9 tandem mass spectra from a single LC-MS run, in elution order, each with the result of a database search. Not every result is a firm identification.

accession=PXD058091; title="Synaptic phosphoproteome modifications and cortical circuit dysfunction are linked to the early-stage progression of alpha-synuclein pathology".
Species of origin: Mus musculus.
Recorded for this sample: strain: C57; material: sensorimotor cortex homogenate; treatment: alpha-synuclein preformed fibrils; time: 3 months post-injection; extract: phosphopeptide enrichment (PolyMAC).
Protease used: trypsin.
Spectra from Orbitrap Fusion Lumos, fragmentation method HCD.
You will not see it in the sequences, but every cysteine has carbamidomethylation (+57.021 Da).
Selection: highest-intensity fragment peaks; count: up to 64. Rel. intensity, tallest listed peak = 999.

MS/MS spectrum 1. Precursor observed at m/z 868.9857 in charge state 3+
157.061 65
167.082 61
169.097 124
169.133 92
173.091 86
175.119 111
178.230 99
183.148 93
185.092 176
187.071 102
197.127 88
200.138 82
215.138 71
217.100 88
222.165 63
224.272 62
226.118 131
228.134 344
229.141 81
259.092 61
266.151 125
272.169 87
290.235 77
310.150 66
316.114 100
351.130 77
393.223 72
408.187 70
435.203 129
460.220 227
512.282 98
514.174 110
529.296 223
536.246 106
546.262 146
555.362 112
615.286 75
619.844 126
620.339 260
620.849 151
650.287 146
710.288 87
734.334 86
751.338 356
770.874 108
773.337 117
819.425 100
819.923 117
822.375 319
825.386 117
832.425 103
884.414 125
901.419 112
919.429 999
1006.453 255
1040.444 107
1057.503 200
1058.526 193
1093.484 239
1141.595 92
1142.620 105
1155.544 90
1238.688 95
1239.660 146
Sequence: ETCS(+79.97)PVS(+79.97)EGEEFSSPATNTCGAK (prob. 50%); else ET(+79.97)CS(+79.97)PVSEGEEFSSPATNTCGAK (prob. 30%); else ET(+79.97)CSPVS(+79.97)EGEEFSSPATNTCGAK (prob. 5%)
Localization is not certain.
Labelled peaks (first sequence):
| m/z | ion |
|---|---|
| 919.43 | y(9) |
| 751.34 | y(7) |
| 822.38 | y(8) |
| 1006.45 | y(10) |
| 1093.48 | y(11) |
| 460.22 | y(9) 2+ |
| 650.29 | y(6) |
| 435.20 | y(4) |
| 901.42 | y(9)-H2O |
| 536.25 | y(5) |
| 316.11 | internal EGE |
| 200.14 | y(2)-H2O |

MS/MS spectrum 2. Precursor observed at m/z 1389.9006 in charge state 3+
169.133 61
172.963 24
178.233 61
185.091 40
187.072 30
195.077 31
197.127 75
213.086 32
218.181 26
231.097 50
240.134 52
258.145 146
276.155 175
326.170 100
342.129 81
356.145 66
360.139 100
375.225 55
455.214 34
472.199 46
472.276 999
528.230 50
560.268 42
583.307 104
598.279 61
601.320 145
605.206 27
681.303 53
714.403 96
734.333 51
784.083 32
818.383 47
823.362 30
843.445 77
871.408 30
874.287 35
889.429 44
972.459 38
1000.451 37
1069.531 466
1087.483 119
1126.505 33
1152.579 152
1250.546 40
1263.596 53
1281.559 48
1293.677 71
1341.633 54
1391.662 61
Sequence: ETEVSKGSAES(+79.97)PDEGITTTEGEGECEQT(+79.97)PEELEPVEK (prob. 75%)
Labelled peaks:
| m/z | ion |
|---|---|
| 472.28 | y(4) |
| 1069.53 | y(9) |
| 276.16 | y(2) |
| 1152.58 | y(10)-H3PO4 |
| 258.15 | y(2)-H2O |
| 601.32 | y(5) |
| 1087.48 | b(11)-H3PO4 |
| 583.31 | y(5)-H2O |
| 326.17 | internal EPV |
| 360.14 | b(3) |
| 714.40 | y(6) |
| 342.13 | b(3)-H2O |
| 843.45 | y(7) |
| 197.13 | internal PV |
| 356.15 | internal PEE |
| 169.13 | internal PV-CO |
| 375.23 | y(3) |
| 681.30 | y(11)-NH3 2+ |
| 528.23 | b(5)-H2O |
| 231.10 | b(2) |
| 818.38 | b(8) |
| 889.43 | b(9) |
| 1250.55 | y(10) |
| 1000.45 | b(10)-H2O |
| 455.21 | internal EPVE |
| 213.09 | b(2)-H2O |
| 187.07 | internal EG |
| 871.41 | b(9)-H2O |

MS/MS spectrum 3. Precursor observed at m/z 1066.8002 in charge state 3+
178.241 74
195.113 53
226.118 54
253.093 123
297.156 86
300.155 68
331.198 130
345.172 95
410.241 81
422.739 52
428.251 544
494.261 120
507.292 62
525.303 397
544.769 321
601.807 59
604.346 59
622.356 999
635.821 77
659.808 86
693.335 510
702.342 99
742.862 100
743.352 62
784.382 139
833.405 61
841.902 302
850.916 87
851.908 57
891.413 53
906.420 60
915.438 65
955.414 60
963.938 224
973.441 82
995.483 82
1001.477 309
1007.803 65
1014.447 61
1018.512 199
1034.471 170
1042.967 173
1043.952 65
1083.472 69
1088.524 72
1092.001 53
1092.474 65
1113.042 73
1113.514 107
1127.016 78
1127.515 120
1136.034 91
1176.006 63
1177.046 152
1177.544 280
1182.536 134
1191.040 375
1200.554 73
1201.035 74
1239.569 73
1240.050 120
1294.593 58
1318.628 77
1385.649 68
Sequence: MGRFPVREDLS(+79.97)DVTDEDT(+79.97)GPAQPPPPSK (prob. 60%); else MGRFPVREDLS(+79.97)DVT(+79.97)DEDTGPAQPPPPSK (prob. 30%)
Localization is not certain.
Labelled peaks (first sequence):
| m/z | ion |
|---|---|
| 622.36 | y(6) |
| 428.25 | y(4) |
| 693.34 | b(12)-H3PO4 2+ |
| 525.30 | y(5) |
| 544.77 | b(9) 2+ |
| 331.20 | y(3) |
| 345.17 | b(3) |
| 297.16 | internal PAQ |
| 410.24 | y(4)-H2O |
| 635.82 | b(11)-H3PO4 2+ |
| 1088.52 | b(9) |
| 1176.01 | b(21)-H3PO4 2+ |
| 507.29 | y(5)-H2O |
| 955.41 | b(16)-H2O 2+ |
| 604.35 | y(6)-H2O |
| 226.12 | internal QP |
| 195.11 | internal PP |
| 422.74 | b(7) 2+ |

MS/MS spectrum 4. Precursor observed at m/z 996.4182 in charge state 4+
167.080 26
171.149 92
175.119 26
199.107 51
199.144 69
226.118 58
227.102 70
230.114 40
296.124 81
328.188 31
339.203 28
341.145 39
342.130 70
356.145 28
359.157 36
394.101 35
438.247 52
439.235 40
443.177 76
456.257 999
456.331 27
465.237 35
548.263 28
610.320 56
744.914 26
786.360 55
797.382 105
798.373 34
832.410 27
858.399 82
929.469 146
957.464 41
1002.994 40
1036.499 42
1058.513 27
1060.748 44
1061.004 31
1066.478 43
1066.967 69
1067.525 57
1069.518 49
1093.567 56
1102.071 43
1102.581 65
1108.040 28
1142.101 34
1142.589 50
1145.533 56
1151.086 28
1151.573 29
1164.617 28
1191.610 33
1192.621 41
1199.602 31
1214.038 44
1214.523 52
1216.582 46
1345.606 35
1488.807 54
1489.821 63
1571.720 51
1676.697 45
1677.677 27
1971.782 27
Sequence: VVETQWDVSSAAS(+79.97)PESPEECARPEEPAS(+79.97)PEDPPSR (prob. 25%); else VVETQWDVSSAASPES(+79.97)PEECARPEEPAS(+79.97)PEDPPSR (prob. 20%); else VVETQWDVSS(+79.97)AASPESPEECARPEEPAS(+79.97)PEDPPSR (prob. 5%); else VVETQWDVS(+79.97)SAASPESPEECARPEEPAS(+79.97)PEDPPSR (prob. 5%)
Localization is not certain.
Labelled peaks (first sequence):
| m/z | ion |
|---|---|
| 456.26 | y(4) |
| 929.47 | a(8) |
| 797.38 | y(7) |
| 171.15 | a(2) |
| 858.40 | b(7) |
| 443.18 | internal ESPE |
| 342.13 | internal PED |
| 199.14 | b(2) |
| 438.25 | y(4)-H2O |
| 1066.48 | y(19)-H3PO4 2+ |
| 957.46 | b(8) |
| 439.24 | y(4)-NH3 |
| 230.11 | internal SAA |
| 341.15 | internal ETQ-H2O |
| 359.16 | internal ETQ |
| 394.10 | internal S(+79.97)PE |
| 328.19 | b(3) |
| 356.15 | internal PEE |
| 175.12 | y(1) |

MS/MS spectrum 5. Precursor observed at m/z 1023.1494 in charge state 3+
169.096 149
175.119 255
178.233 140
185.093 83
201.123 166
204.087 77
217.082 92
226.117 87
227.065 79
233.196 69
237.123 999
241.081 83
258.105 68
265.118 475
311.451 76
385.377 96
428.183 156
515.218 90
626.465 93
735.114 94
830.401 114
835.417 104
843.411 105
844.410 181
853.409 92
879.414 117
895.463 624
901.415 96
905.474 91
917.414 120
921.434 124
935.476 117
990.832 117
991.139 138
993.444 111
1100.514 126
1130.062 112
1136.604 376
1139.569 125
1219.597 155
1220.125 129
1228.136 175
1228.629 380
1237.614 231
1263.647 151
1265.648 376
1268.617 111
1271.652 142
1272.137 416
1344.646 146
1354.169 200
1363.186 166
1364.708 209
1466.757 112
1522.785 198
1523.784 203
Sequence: TYYSPVYRS(+79.97)PNHGTVELQGSQTALYR (prob. 90%)
Elemental formula: C133H200N37O45P | Calculated mass: 3066.4237 Da
Labelled peaks:
| m/z | ion |
|---|---|
| 237.12 | a(2) |
| 895.46 | y(8) |
| 265.12 | b(2) |
| 1228.63 | y(22)-H3PO4 2+ isotope |
| 1136.60 | y(10) |
| 1265.65 | y(11) |
| 175.12 | y(1) |
| 1364.71 | y(12) |
| 1523.78 | y(14) isotope |
| 1522.79 | y(14) |
| 1228.14 | y(22)-H3PO4 2+ |
| 201.12 | internal TV |
| 428.18 | b(3) |
| 1271.65 | y(23)-H3PO4 2+ |
| 1130.06 | y(20)-H3PO4 2+ |
| 515.22 | b(4) |
| 185.09 | internal SP |

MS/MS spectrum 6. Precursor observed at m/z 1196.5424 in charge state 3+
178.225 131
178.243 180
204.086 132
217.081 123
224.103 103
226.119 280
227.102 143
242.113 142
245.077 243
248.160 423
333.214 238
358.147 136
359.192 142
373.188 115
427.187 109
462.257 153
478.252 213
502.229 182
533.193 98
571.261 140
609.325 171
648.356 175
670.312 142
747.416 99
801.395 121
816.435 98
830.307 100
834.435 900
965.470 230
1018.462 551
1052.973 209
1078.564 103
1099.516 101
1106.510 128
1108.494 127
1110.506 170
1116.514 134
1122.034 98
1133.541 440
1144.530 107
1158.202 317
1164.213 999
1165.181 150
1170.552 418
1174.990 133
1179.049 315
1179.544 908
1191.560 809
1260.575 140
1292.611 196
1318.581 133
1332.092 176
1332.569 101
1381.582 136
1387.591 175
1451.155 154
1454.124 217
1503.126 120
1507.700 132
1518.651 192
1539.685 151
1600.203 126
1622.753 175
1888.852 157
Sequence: DELSLEDSSRGESPVTADVSRGS(+79.97)PECVGLTETK (prob. 80%); else DELSLEDSSRGESPVTADVS(+79.97)RGSPECVGLTETK (prob. 5%)
Localization is not certain.
Labelled peaks (first sequence):
| m/z | ion |
|---|---|
| 1179.54 | y(23)-H3PO4 2+ |
| 1133.54 | y(10) |
| 248.16 | y(2) |
| 1158.20 | y(32) 3+ |
| 1179.05 | b(23)-H3PO4 2+ |
| 245.08 | b(2) |
| 478.25 | y(4) |
| 1332.09 | b(25)-H2O 2+ |
| 1387.59 | b(13)-H2O |
| 648.36 | y(6) |
| 1888.85 | b(18) |
| 1451.16 | y(27) 2+ |
| 359.19 | y(3)-H2O |
| 1116.51 | y(10)-NH3 |
| 1318.58 | b(12) |
| 217.08 | a(2) |
| 801.40 | y(15)-H3PO4 2+ |
| 427.19 | b(4)-H2O |
| 1144.53 | b(22) 2+ |
| 1332.57 | b(25)-NH3 2+ |
| 747.42 | y(7) |

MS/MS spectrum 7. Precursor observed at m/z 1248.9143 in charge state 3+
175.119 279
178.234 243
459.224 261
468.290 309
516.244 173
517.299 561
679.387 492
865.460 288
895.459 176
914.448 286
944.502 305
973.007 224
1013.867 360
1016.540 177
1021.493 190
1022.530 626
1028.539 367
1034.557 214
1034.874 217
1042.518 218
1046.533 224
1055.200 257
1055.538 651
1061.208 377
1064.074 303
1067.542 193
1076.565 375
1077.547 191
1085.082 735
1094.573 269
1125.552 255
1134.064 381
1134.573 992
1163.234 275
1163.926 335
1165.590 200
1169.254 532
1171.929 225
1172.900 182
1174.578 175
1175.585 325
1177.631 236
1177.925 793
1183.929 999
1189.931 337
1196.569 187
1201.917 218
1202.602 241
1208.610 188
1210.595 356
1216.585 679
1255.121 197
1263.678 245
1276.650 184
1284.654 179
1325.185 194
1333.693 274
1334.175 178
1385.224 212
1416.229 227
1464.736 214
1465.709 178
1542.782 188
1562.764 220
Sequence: GMYDGPVFDLTTT(+79.97)PKGGTPAGSTRGS(+79.97)PTRPNPPVR (prob. 40%); else GMYDGPVFDLTTT(+79.97)PKGGT(+79.97)PAGSTRGSPTRPNPPVR (prob. 15%); else GMYDGPVFDLTTT(+79.97)PKGGTPAGS(+79.97)TRGSPTRPNPPVR (prob. 15%); else GMYDGPVFDLTTT(+79.97)PKGGTPAGST(+79.97)RGSPTRPNPPVR (prob. 5%)
Localization is not certain.
Labelled peaks (first sequence):
| m/z | ion |
|---|---|
| 1134.57 | y(22) 2+ isotope |
| 1085.08 | y(22)-H3PO4 2+ |
| 517.30 | y(9) 2+ |
| 679.39 | y(6) |
| 1134.06 | y(22) 2+ |
| 1175.59 | y(23)-H3PO4 2+ |
| 468.29 | y(4) |
| 175.12 | y(1) |
| 1125.55 | y(22)-NH3 2+ |
| 1562.76 | y(29) 2+ |
| 1021.49 | y(20) 2+ |
| 1276.65 | y(25)-H3PO4 2+ |

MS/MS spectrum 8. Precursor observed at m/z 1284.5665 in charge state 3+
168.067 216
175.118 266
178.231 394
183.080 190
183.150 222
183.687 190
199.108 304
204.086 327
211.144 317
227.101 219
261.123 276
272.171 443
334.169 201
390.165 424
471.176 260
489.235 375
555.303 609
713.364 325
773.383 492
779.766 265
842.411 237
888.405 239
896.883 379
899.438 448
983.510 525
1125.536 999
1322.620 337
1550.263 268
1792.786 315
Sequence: GSKETAAQPLPLYDTPYEPEDEGAS(+79.97)PEGEGTPWPR (prob. 90%)
Elemental formula: C166H244N41O63P | Calculated mass: 3850.6887 Da
Labelled peaks:
| m/z | ion |
|---|---|
| 1125.54 | y(10) |
| 555.30 | y(4) |
| 983.51 | b(10) |
| 773.38 | b(8) |
| 899.44 | y(8) |
| 272.17 | y(2) |
| 390.17 | internal PYE |
| 896.88 | y(17)-H3PO4 2+ |
| 489.24 | internal PLYD |
| 1322.62 | y(13)-H3PO4 |
| 713.36 | y(6) |
| 211.14 | internal PL |
| 1792.79 | y(17)-H3PO4 |
| 199.11 | internal TP |
| 261.12 | internal PY |
| 175.12 | y(1) |
| 842.41 | y(7) |
| 183.15 | internal PL-CO |
| 227.10 | internal EP |

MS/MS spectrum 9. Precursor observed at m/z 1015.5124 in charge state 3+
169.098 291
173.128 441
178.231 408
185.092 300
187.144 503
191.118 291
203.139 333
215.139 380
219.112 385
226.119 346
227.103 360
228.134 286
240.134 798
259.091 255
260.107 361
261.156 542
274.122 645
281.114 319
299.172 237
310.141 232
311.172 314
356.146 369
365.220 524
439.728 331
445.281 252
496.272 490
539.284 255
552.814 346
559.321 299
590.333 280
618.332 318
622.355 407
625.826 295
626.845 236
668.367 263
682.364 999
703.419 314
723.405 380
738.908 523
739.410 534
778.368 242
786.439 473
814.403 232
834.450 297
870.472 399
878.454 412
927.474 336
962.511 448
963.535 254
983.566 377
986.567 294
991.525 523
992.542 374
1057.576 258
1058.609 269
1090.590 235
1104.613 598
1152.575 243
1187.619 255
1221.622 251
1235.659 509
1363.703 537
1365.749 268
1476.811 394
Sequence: ICKPLHELIMQLLEET(+79.97)PEEKQTTIA (prob. 55%); else ICKPLHELIMQLLEETPEEKQT(+79.97)TIA (prob. 20%); else ICKPLHELIMQLLEETPEEKQTT(+79.97)IA (prob. 10%)
Localization is not certain.
Labelled peaks (first sequence):
| m/z | ion |
|---|---|
| 682.36 | b(11) 2+ |
| 274.12 | b(2) |
| 1104.61 | b(9) |
| 1363.70 | b(11) |
| 739.41 | b(12) 2+ isotope |
| 738.91 | b(12) 2+ |
| 991.53 | b(8) |
| 1235.66 | b(10) |
| 496.27 | b(8) 2+ |
| 786.44 | b(13)-H2O 2+ |
| 878.45 | b(7) |
| 1476.81 | b(12) |
| 356.15 | internal PEE |
| 552.81 | b(9) 2+ |
| 203.14 | y(2) |
| 439.73 | b(7) 2+ |
| 618.33 | b(10) 2+ |
| 590.33 | internal PLHEL |